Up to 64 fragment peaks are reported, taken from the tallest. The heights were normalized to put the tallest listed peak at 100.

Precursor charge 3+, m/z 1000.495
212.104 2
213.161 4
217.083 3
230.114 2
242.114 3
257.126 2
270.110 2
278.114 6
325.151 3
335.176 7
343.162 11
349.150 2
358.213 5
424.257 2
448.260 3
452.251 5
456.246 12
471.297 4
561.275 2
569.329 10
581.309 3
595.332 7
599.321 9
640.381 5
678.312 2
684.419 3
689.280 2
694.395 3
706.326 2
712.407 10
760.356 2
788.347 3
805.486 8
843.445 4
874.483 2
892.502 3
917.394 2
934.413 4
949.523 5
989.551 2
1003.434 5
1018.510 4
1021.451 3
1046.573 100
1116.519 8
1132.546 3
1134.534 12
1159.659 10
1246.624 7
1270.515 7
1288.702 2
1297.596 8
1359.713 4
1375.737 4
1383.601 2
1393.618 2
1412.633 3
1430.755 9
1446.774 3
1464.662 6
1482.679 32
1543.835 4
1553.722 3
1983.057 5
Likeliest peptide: VLSEDNFESLYNAAASEIPGSPIFIM(+57.02)K
Reliability: 0.65
Next best: VLSEDNFESLYNAAASEIPGSPIFIMK(+57.02) (0.10); anything else (0.25)
Neutral mass: 2998.463 Da
Fragment assignments (best match):
y_9: 1046.573
b_13: 1482.679
b_10: 1134.534
y_10: 1159.659
int(PGSPIF): 599.321
b_11: 1297.596
b_10-H2O: 1116.519
y_4: 595.332
y_2: 335.176
b_13-H2O: 1464.662
int(YN): 278.114
int(PIF): 358.213
y_8: 949.523
int(PGSPI): 452.251
b_9-H2O: 1003.434
y_12: 1375.737
b_2: 213.161
b_8: 934.413
int(PIFI): 471.297
int(PGS): 242.114
b_7-NH3: 788.347
int(SE): 217.083
b_9: 1021.451
y_7: 892.502
b_14: 1553.722
y_3: 448.260
y_13: 1446.774
y_11: 1288.702
int(YNA): 349.150
y_7-H2O: 874.483
int(AAS): 230.114
b_8-NH3: 917.394
int(NAA): 257.126
int(AAS-H2O): 212.104

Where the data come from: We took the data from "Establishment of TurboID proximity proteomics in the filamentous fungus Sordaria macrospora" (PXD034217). Origin (species): Sordaria macrospora. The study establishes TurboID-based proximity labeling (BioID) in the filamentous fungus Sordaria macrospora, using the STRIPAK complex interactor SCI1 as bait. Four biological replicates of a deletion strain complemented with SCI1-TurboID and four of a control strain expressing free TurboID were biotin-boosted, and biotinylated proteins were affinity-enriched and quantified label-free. Mycelium ground in liquid nitrogen, lysed, SDS-denatured; biotinylated proteins enriched on Strep-Tactin Sepharose, short SDS-PAGE, in-gel trypsin digest, C18 StageTips; nanoLC C18 50 cm, Q Exactive HF, HCD, label-free quantification (MaxQuant). Sample conditions: material: mycelium; medium: Sordaria Westergaard's medium with 50 nM biotin and 40 mg/L arginine; time: 4 days growth; treatment: biotin boost 10 µM, 30 min; extract: biotin affinity purification (Strep-Tactin). Protease: trypsin. MS used: Q Exactive HF. Multiply charged fragments may be listed at their singly charged m/z, since the data were charge-deconvoluted.